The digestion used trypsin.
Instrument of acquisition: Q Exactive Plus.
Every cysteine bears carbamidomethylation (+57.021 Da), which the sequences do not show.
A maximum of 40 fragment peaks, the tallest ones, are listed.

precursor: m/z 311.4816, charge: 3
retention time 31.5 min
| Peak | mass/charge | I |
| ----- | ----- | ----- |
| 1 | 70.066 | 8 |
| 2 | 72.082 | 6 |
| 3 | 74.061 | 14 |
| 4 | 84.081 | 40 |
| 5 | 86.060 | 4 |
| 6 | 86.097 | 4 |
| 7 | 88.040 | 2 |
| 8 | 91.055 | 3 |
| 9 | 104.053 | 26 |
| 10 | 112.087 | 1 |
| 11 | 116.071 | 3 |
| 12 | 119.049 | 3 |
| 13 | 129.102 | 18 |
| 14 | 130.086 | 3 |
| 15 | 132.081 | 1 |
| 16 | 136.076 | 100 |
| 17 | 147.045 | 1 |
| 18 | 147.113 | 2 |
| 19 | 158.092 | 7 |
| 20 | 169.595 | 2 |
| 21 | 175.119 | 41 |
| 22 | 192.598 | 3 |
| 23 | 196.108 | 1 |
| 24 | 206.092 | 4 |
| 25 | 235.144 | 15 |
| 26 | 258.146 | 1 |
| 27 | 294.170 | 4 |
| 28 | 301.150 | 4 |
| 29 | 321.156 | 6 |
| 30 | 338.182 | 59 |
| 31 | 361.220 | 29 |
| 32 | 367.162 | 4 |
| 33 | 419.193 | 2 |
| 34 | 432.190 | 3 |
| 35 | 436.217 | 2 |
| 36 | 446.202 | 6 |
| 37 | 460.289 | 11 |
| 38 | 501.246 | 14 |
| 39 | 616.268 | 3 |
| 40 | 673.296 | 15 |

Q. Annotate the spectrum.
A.
mz,ion
84.081,immonium K-NH3
88.040,immonium D
104.053,immonium M
112.087,immonium R-NH3
136.076,immonium Y
158.092,y1-NH3
169.595,y2++
175.119,y1
301.150,KGD internal
321.156,y2-NH3
338.182,y2
432.190,b4
501.246,y3
616.268,y4
673.296,y5

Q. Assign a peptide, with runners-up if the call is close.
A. MKGDYYR
Conf.: confident, 99%

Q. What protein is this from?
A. 14-3-3 protein eta (Ywhah, P68510), residues 126 to 132 (other genes whose proteins hold it: 3).

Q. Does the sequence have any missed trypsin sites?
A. 1 altogether: after K2.